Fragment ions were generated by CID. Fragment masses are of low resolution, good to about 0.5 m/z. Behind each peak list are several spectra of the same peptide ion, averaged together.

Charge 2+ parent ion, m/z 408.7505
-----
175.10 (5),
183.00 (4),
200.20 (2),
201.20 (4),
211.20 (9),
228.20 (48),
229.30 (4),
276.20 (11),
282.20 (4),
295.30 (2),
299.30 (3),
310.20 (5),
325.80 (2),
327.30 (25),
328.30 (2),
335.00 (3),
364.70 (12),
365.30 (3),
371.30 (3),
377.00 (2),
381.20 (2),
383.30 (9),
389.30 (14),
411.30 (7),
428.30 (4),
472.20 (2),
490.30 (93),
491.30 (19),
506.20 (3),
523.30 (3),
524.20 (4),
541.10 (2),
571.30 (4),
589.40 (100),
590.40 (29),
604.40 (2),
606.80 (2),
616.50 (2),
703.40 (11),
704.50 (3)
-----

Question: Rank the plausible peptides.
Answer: {"LNVTLTR": "near certain"}

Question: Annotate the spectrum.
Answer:
- y5+, 589.40
- y4+, 490.30
- b2+, 228.20
- y5+ 13C, 590.40
- b3+, 327.30
- y4+ 13C, 491.30
- y3+, 389.30
- y6+, 703.40
- y2+, 276.20
- b2-NH3+, 211.20
- b4-NH3+, 411.30
- b3-NH3+, 310.20
- y1+, 175.10
- b4+, 428.30
- y5-H2O+, 571.30
- y3-H2O+, 371.30
- y6+ 13C, 704.50
- b5-H2O+, 523.30
- a3+, 299.30
- a2+, 200.20
- y5++, 295.30

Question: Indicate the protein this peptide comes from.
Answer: Arginine--tRNA ligase (argS, P11875), residues 246 to 252.

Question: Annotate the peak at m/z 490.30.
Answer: m/z: 490.30 | Ion: y4+ | Description: the last 4 residues (TLTR), charge 1+

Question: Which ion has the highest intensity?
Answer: For m/z 589.40, the assignment is y5+: the last 5 residues (VTLTR), charge 1+.